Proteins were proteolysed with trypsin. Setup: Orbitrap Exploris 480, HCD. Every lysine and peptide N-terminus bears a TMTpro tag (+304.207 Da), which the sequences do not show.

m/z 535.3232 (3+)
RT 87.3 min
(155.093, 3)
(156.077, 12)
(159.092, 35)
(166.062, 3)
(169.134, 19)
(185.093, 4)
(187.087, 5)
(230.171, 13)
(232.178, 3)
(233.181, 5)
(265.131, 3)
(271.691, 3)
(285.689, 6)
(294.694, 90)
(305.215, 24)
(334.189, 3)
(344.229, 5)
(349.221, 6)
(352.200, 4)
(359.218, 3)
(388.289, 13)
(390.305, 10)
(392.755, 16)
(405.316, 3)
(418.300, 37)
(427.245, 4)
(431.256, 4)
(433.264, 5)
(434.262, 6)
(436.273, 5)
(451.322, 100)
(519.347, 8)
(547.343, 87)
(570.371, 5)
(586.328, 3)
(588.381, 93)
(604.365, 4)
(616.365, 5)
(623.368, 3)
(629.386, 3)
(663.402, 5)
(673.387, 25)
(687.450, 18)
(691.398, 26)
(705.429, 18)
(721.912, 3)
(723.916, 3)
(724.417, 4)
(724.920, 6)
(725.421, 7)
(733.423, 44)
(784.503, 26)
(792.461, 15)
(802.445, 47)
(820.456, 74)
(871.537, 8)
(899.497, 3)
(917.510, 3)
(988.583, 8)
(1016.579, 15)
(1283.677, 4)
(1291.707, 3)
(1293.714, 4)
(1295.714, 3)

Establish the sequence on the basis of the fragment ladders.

The precursor ion (m/z 535.3232, charge 3+) has a neutral mass of 1602.948 Da.

y series, reading in from the C-terminus, initial value water plus a proton (19.018):
y1 451.322: +432.304 = K(+304.21)
y2 588.381: +137.059 = H
y3 687.450: +99.069 = V
y4 784.503: +97.053 = P
y5 871.537: +87.034 = S
Whole peptide (MH+) minus the last y ion: 732.42 = an unresolved gap

b ions read from the N-terminal end; the starting point is a proton (1.007):
b1 418.300: +417.293 = L/I with the terminal +304.21
b2 547.343: +129.043 = E
b3 733.423: +186.080 = W
b4 820.456: +87.033 = S
b5 917.510: +97.054 = P
b6 1016.579: +99.069 = V
Interval from the last b ion to the full peptide (MH+ less H2O): 569.37 = perhaps H + K(+304.21) (order unknown)

Assigned peptide LEWSPVHK, theoretical mass 1602.938 Da. The masses do not tell L from I, so that choice is not read from the ladders.

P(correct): 99%
Annotation: 159.092 is W immonium, 185.093 is SP internal, 294.694 is y2++, 305.215 is whole tag, 334.189 is PVH internal, 344.229 is y3++, 390.305 is a1, 392.755 is y4++, 418.300 is b1, 436.273 is y5++, 451.322 is y1, 519.347 is a2, 547.343 is b2, 570.371 is y2-H2O, 588.381 is y2, 687.450 is y3, 705.429 is a3, 733.423 is b3, 784.503 is y4, 792.461 is a4, 802.445 is b4-H2O, 820.456 is b4, 871.537 is y5, 899.497 is b5-H2O, 917.510 is b5, 988.583 is a6, 1016.579 is b6